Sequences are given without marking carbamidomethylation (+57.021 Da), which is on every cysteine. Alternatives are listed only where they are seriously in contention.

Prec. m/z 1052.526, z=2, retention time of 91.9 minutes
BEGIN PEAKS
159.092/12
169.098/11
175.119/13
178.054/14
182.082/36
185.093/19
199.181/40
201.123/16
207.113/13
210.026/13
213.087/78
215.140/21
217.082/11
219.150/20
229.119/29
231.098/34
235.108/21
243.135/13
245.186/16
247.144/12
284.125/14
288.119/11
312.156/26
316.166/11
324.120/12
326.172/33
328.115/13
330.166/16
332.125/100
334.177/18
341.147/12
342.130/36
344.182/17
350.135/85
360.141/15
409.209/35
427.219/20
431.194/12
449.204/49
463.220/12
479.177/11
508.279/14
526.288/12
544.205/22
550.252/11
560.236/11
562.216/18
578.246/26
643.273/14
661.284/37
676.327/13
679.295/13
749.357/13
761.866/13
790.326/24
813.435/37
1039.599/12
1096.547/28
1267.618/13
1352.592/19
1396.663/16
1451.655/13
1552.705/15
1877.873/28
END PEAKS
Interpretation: LIPDLTVMRPADGNETAGAY - highly likely
Modifications: none | Molecular formula: C91H146N24O31S | Theoretical neutral mass: 2103.0307 Da | Bond coverage: 6 of 19 | Measured neutral mass: 2103.037 Da | Specificity: one end was not made by the enzyme | Residues whose order the peaks leave open: P3-L5, M8-R9, P10-A19
Peak labels: 182.082 y(1), 199.181 a(2), 235.108 y(2)-H2O, 1039.599 b(9), 1352.592 y(13), 1451.655 y(14), 1552.705 y(15), 1877.873 y(18)

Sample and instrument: The sample: organism: Montipora capitata; material: coral tissue and skeletal matrix. Proteins were proteolysed with trypsin. Instrument = Q Exactive; fragmentation = HCD.